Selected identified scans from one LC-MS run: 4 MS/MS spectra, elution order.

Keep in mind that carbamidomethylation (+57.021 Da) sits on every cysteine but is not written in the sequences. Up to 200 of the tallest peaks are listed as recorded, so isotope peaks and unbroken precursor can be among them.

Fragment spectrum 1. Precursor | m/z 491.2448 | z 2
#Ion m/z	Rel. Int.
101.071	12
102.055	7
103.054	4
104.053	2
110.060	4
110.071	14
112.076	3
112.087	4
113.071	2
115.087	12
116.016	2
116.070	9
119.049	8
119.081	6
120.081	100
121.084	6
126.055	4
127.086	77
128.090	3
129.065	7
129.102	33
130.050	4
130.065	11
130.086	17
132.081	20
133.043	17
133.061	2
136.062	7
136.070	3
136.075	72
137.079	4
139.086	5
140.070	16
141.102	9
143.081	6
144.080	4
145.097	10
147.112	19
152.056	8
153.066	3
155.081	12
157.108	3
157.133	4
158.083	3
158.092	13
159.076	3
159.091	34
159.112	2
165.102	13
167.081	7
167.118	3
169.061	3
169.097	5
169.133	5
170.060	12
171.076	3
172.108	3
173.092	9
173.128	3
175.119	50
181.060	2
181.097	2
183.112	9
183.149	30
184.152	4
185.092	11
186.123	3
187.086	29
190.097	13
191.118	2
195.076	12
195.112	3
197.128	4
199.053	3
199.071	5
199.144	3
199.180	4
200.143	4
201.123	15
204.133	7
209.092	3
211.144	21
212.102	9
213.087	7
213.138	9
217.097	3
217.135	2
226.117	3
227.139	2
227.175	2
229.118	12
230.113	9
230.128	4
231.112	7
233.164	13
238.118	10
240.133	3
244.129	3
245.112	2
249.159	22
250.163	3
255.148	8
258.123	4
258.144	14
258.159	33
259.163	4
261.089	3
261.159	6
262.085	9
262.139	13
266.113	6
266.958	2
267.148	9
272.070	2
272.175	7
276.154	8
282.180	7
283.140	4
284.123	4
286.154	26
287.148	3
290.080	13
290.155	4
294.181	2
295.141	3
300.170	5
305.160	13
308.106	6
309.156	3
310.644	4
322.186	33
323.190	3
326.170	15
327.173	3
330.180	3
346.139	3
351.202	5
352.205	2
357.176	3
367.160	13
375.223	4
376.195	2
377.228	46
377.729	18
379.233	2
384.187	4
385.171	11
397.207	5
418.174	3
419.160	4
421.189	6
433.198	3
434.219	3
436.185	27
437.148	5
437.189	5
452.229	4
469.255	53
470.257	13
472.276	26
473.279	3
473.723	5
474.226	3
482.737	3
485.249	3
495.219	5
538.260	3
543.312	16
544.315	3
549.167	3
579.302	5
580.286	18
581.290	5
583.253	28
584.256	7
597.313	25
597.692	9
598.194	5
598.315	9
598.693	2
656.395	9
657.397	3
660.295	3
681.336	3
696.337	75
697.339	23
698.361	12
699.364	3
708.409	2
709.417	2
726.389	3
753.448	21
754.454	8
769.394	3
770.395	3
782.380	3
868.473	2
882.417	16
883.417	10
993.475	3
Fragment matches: 101.071 [immonium Q]; 112.087 [immonium R-NH3]; 120.081 [immonium F]; 121.084 [immonium F 13C]; 157.108 [y1-H2O]; 158.092 [y1-NH3]; 175.119 [y1]; 185.092 [a2]; 195.076 [b2-H2O]; 213.087 [b2]; 266.113 [b3-H2O]; 284.123 [b3]; 305.160 [y2-NH3]; 322.186 [y2]; 323.190 [y2 13C]; 357.176 [a4]; 367.160 [b4-H2O]; 376.195 [y6-H2O²⁺]; 385.171 [b4]; 452.229 [y3-NH3]; 469.255 [y3]; 470.257 [y3 13C]; 495.219 [b5-H2O]; 579.302 [y4-H2O]; 580.286 [y4-NH3]; 581.290 [y4-NH3 13C]; 597.313 [y4]; 598.315 [y4 13C]; 660.295 [b6]; 681.336 [y5-NH3]; 698.361 [y5]; 699.364 [y5 13C]; 769.394 [y6]; 770.395 [y6 13C]
Peptide: [Gln->pyro-Glu]-QTATQFFR 99%
PTMs: cyclisation to pyroglutamate on the N-terminus
Calculated mass: 980.4716 Da
Neutral mass: 980.475 Da
Order not fixed by the main ion series: Q1-T2

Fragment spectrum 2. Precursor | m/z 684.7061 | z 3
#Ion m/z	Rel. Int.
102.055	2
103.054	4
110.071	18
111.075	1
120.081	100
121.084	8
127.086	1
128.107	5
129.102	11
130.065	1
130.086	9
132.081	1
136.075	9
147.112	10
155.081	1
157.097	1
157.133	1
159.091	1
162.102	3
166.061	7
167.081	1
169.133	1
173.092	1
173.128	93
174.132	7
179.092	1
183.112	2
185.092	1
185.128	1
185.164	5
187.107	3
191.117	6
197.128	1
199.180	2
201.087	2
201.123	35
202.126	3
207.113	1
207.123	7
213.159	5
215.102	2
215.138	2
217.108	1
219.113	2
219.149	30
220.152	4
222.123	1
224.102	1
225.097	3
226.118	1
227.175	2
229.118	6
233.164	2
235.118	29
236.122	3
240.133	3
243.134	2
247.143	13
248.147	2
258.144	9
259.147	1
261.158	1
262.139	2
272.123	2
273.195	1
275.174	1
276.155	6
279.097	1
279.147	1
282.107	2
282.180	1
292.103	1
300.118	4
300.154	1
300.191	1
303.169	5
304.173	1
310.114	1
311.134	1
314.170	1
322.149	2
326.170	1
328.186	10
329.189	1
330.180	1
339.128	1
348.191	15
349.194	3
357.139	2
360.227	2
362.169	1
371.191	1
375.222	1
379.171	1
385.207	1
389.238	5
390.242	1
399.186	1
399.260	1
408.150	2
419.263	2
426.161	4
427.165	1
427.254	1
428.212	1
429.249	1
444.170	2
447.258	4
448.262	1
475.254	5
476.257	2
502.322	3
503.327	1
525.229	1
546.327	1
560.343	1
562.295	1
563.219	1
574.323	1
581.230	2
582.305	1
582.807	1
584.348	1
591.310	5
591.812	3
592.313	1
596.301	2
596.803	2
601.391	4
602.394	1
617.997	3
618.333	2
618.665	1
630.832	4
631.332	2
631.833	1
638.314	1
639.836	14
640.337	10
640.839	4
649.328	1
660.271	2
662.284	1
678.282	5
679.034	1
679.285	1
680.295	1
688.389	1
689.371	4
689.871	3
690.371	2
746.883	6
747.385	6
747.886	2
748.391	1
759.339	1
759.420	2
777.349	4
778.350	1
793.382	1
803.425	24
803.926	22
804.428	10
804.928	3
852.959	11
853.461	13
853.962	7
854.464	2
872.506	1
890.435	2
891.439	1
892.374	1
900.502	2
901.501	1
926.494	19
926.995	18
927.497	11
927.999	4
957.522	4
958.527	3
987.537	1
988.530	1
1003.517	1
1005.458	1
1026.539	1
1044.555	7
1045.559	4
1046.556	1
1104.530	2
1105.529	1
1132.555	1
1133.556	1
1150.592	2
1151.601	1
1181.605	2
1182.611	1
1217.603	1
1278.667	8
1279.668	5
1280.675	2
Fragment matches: 102.055 [immonium E]; 110.071 [immonium H]; 111.075 [immonium H 13C]; 120.081 [immonium F]; 121.084 [immonium F 13C]; 127.086 [int(GP-CO)]; 129.102 [y1-H2O]; 130.086 [y1-NH3]; 147.112 [y1]; 155.081 [int(GP)]; 157.097 [int(PS-CO)]; 167.081 [int(PS-H2O)]; 169.133 [int(VP-CO)]; 173.128 [a2]; 174.132 [a2 13C]; 183.112 [b2-H2O]; 185.092 [int(PS)]; 185.164 [int(VL-CO)]; 187.107 [int(DV-CO)]; 197.128 [int(VP)]; 199.180 [int(LL-CO)]; 201.123 [b2]; 202.126 [b2 13C]; 207.123 [int(PH-CO)]; 213.159 [int(VL)]; 215.102 [int(DV)]; 215.138 [int(LE-CO)]; 219.149 [int(FV-CO)]; 220.152 [int(FV-CO) 13C]; 225.097 [int(HS)]; 227.175 [int(LL)]; 229.118 [int(LD)]; 233.164 [int(LF-CO)]; 235.118 [int(PH)]; 236.122 [int(PH) 13C]; 243.134 [int(LE)]; 247.143 [int(FV)]; 248.147 [int(FV) 13C]; 258.144 [y2-H2O]; 259.147 [y2-H2O 13C]; 261.158 [int(LF)]; 276.155 [y2]; 282.107 [int(PSD-H2O)]; 300.118 [int(PSD)]; 322.149 [int(PHS)]; 328.186 [int(VLD)]; 329.189 [int(VLD) 13C]; 330.180 [b3-H2O]; 348.191 [b3]; 349.194 [b3 13C]; 357.139 [int(GPSD)]; 360.227 [int(LFV)]; 379.171 [int(PHSG)]; 389.238 [y3]; 390.242 [y3 13C]; 399.186 [int(PSDV)]; 419.263 [a4]; 427.254 [int(VLDV)]; 429.249 [b4-H2O]; 447.258 [b4]; 448.262 [b4 13C]; 475.254 [int(FVLD)]; 476.257 [int(FVLD) 13C]; 502.322 [y4]; 503.327 [y4 13C]; 560.343 [b5]; 582.305 [y11-H2O²⁺]; 582.807 [y11-H2O²⁺ 13C]; 591.310 [y11²⁺]; 591.812 [y11²⁺ 13C]; 592.313 [y11²⁺ 13C2]; 601.391 [y5]; 602.394 [y5 13C]; 617.997 [y17³⁺]; 618.333 [y17³⁺ 13C]; 618.665 [y17³⁺ 13C2]; 630.832 [y12-H2O²⁺]; 631.332 [y12-H2O²⁺ 13C]; 631.833 [y12-H2O²⁺ 13C2]; 639.836 [y12²⁺]; 640.337 [y12²⁺ 13C]; 640.839 [y12²⁺ 13C2]; 679.034 [precursor-NH3³⁺]; 689.371 [y13²⁺]; 689.871 [y13²⁺ 13C]; 690.371 [y13²⁺ 13C2]; 746.883 [y14²⁺]; 747.385 [y14²⁺ 13C]; 747.886 [y14²⁺ 13C2]; 748.391 [y14²⁺ 13C3]; 803.425 [y15²⁺]; 803.926 [y15²⁺ 13C]; 804.428 [y15²⁺ 13C2]; 804.928 [y15²⁺ 13C3]; 852.959 [y16²⁺]; 853.461 [y16²⁺ 13C]; 853.962 [y16²⁺ 13C2]; 854.464 [y16²⁺ 13C3]; 900.502 [y8]; 901.501 [y8 13C]; 926.494 [y17²⁺]; 926.995 [y17²⁺ 13C]; 927.497 [y17²⁺ 13C2]; 927.999 [y17²⁺ 13C3]; 957.522 [y9]; 958.527 [y9 13C]; 1026.539 [y10-H2O]; 1044.555 [y10]; 1045.559 [y10 13C]; 1046.556 [y10 13C2]; 1181.605 [y11]; 1182.611 [y11 13C]; 1278.667 [y12]; 1279.668 [y12 13C]; 1280.675 [y12 13C2]
Peptide: SLFVLDVPHSGPSDVLLEK 99%
PTMs: none
Calculated mass: 2051.0939 Da
Neutral mass: 2051.096 Da
Order not fixed by the main ion series: S1-L2, P12-D14

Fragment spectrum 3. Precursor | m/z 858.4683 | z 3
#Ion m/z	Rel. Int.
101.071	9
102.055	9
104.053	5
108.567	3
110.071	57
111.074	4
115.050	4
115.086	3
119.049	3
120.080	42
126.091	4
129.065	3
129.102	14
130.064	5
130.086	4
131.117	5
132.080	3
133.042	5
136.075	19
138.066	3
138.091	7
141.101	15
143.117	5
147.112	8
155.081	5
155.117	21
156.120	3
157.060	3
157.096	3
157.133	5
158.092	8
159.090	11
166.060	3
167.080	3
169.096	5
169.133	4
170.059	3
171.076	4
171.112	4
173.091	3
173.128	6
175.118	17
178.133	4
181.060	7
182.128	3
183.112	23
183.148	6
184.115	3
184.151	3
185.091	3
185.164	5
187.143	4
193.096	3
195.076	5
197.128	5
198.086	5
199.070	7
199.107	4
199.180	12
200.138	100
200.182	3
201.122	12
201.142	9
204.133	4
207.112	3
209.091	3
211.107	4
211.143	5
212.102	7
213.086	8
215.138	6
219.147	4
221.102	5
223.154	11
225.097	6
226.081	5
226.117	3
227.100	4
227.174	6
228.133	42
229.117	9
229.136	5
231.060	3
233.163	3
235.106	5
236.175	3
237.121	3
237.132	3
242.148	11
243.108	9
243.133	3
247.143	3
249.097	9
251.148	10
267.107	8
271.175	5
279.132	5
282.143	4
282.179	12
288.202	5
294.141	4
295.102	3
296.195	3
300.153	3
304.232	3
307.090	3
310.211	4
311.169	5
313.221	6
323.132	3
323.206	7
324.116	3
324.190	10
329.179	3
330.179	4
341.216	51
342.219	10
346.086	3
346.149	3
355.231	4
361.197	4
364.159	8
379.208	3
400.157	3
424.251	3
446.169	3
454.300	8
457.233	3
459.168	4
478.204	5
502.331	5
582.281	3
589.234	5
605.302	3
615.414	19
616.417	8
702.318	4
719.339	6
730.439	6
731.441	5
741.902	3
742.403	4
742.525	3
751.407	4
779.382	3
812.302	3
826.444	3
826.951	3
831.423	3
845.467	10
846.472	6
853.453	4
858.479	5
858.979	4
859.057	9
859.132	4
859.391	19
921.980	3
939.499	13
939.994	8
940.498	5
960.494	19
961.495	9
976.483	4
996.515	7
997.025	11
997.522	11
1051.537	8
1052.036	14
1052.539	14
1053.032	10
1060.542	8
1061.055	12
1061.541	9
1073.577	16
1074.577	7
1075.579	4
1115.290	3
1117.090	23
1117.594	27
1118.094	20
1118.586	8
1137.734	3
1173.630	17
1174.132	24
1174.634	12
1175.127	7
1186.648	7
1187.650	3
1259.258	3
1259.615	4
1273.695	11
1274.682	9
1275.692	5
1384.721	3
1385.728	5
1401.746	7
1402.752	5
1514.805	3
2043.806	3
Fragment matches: 101.071 [immonium Q]; 102.055 [immonium E]; 110.071 [immonium H]; 111.074 [immonium H 13C]; 158.092 [y1-NH3]; 173.128 [int(SL-CO)]; 175.118 [y1]; 183.112 [int(SL-H2O)]; 184.115 [int(SL-H2O) 13C]; 187.143 [int(LT-CO)]; 197.128 [int(LT-H2O)]; 199.107 [int(PE-CO)]; 199.180 [int(LL-CO)]; 200.138 [a2]; 200.182 [int(LL-CO) 13C]; 201.122 [int(SL)]; 201.142 [a2 13C]; 209.091 [int(PE-H2O)]; 211.107 [b2-NH3]; 212.102 [int(NP)]; 215.138 [int(LT)]; 223.154 [int(HI-CO)]; 227.100 [int(PE)]; 227.174 [int(LL)]; 228.133 [b2]; 229.117 [int(LD)]; 229.136 [b2 13C]; 231.060 [int(DD)]; 242.148 [int(IQ)]; 243.108 [int(QN)]; 249.097 [int(EH-H2O)]; 251.148 [int(HI)]; 267.107 [int(EH)]; 271.175 [y2-NH3]; 288.202 [y2]; 311.169 [int(IQS-H2O)]; 313.221 [a3]; 323.206 [b3-H2O]; 324.190 [b3-NH3]; 329.179 [int(IQS)]; 341.216 [b3]; 342.219 [b3 13C]; 346.086 [int(DDD)]; 346.149 [int(PEH-H2O)]; 355.231 [int(LIQ)]; 364.159 [int(PEH)]; 379.208 [int(HIQ)]; 454.300 [b4]; 459.168 [int(LDDD)]; 478.204 [int(NPEH)]; 502.331 [y4]; 605.302 [int(PEHIQ)]; 615.414 [y5]; 616.417 [y5 13C]; 730.439 [y6]; 731.441 [y6 13C]; 741.902 [b13-H2O²⁺]; 742.403 [b13-H2O²⁺ 13C]; 826.444 [y14²⁺]; 826.951 [y14²⁺ 13C]; 845.467 [y7]; 846.472 [y7 13C]; 939.499 [y16²⁺]; 939.994 [y16²⁺ 13C]; 940.498 [y16²⁺ 13C2]; 960.494 [y8]; 961.495 [y8 13C]; 996.515 [y17²⁺]; 997.025 [y17²⁺ 13C]; 997.522 [y17²⁺ 13C2]; 1051.537 [y18-H2O²⁺]; 1052.036 [y18-NH3²⁺]; 1052.539 [y18-NH3²⁺ 13C]; 1053.032 [y18-NH3²⁺ 13C2]; 1060.542 [y18²⁺]; 1073.577 [y9]; 1074.577 [y9 13C]; 1075.579 [y9 13C2]; 1117.090 [y19²⁺]; 1117.594 [y19²⁺ 13C]; 1118.094 [y19²⁺ 13C2]; 1173.630 [y20²⁺]; 1174.132 [y20²⁺ 13C]; 1174.634 [y20²⁺ 13C2]; 1175.127 [y20²⁺ 13C3]; 1273.695 [y11]; 1384.721 [y12-NH3]; 1385.728 [y12-NH3 13C]; 1401.746 [y12]; 1402.752 [y12 13C]
Peptide: NLLIQNPEHIQSLLDDDLTILR 99%
PTMs: none
Calculated mass: 2572.3861 Da
Neutral mass: 2572.383 Da
Order not fixed by the main ion series: N1-L2, P7-E8, H9-I10, S12-L13, T19-I20

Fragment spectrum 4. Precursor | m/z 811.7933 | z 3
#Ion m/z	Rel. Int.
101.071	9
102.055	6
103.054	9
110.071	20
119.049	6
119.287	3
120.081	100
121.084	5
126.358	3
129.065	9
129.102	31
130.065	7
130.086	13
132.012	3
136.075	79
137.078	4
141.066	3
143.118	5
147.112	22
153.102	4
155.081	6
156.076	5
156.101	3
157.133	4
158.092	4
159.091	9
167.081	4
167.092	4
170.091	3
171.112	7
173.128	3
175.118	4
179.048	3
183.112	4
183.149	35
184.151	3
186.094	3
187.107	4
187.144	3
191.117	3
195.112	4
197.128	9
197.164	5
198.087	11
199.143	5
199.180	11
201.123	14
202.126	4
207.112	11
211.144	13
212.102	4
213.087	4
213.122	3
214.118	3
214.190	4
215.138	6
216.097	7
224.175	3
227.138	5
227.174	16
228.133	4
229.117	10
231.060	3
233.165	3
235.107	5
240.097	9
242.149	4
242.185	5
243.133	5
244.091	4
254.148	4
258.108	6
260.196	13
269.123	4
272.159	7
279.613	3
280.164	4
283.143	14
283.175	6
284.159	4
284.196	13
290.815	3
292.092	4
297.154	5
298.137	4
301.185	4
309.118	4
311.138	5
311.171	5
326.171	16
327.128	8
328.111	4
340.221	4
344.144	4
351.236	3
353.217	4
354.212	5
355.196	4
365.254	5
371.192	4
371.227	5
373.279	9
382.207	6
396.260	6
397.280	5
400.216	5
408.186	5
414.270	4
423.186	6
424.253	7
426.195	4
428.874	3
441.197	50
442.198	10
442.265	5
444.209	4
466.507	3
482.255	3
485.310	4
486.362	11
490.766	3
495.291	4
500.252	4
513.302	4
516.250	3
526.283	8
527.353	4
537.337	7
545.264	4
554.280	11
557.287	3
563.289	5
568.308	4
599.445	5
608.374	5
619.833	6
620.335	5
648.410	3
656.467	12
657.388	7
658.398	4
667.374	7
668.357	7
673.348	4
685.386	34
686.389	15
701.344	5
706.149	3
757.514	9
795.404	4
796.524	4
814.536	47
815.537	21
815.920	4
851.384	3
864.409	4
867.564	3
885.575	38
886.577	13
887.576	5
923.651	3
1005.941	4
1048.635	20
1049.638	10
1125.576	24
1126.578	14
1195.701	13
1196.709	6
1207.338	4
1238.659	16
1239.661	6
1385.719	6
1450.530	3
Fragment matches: 101.071 [immonium Q]; 102.055 [immonium E]; 120.081 [immonium F]; 121.084 [immonium F 13C]; 129.065 [int(AG)]; 129.102 [y1-H2O]; 130.086 [y1-NH3]; 136.075 [immonium Y]; 137.078 [immonium Y 13C]; 143.118 [int(GL-CO)]; 147.112 [y1]; 171.112 [int(GL)]; 183.149 [int(PI-CO)]; 184.151 [int(PI-CO) 13C]; 187.107 [int(SV)]; 187.144 [y3²⁺]; 197.128 [int(VP)]; 198.087 [int(QS-H2O)]; 199.180 [int(LL-CO)]; 201.123 [int(ID-CO)]; 202.126 [int(ID-CO) 13C]; 207.112 [int(YA-CO)]; 211.144 [int(PI)]; 214.190 [a2]; 215.138 [int(IE-CO)]; 216.097 [int(QS)]; 224.175 [b2-H2O]; 227.174 [int(LL)]; 229.117 [int(ID)]; 231.060 [int(DD)]; 235.107 [int(YA)]; 240.097 [int(EQ-H2O)]; 242.185 [b2]; 243.133 [int(IE)]; 254.148 [int(TGL-H2O)]; 258.108 [int(EQ)]; 260.196 [y2]; 272.159 [int(TGL)]; 283.143 [int(FY-CO)]; 284.159 [int(SVP)]; 284.196 [int(GLL)]; 311.138 [int(FY)]; 326.171 [int(PID)]; 344.144 [int(IDD)]; 353.217 [b3-H2O]; 371.192 [int(IEQ)]; 371.227 [b3]; 373.279 [y3]; 397.280 [int(GLLL)]; 441.197 [int(PIDD)]; 442.198 [int(PIDD) 13C]; 444.209 [int(EQSV)]; 482.255 [b4-NH3]; 486.362 [y4]; 554.280 [b10-H2O²⁺]; 563.289 [b10²⁺]; 568.308 [b5-H2O]; 599.445 [y5]; 619.833 [b11²⁺]; 620.335 [b11²⁺ 13C]; 656.467 [y6]; 657.388 [a6]; 667.374 [b6-H2O]; 668.357 [b6-NH3]; 685.386 [b6]; 686.389 [b6 13C]; 701.344 [int(PIDDIF)]; 757.514 [y7]; 796.524 [y8-H2O]; 814.536 [y8]; 815.537 [y8 13C]; 867.564 [y9-H2O]; 885.575 [y9]; 886.577 [y9 13C]; 887.576 [y9 13C2]; 1048.635 [y10]; 1049.638 [y10 13C]; 1125.576 [b10]; 1126.578 [b10 13C]; 1195.701 [y11]; 1196.709 [y11 13C]; 1238.659 [b11]; 1239.661 [b11 13C]; 1385.719 [b12]
Peptide: KIEQSVPIDDIFYAGTGLLLLK 99%
PTMs: none
Calculated mass: 2432.3567 Da
Neutral mass: 2432.358 Da
Order not fixed by the main ion series: K1-I2, Q4-V6, P7-D10

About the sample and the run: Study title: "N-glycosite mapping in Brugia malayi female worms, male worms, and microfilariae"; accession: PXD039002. The sample was sourced from Brugia malayi. Proteins were proteolysed with trypsin. Fragmentation was carried out by HCD, with Q Exactive as the instrument.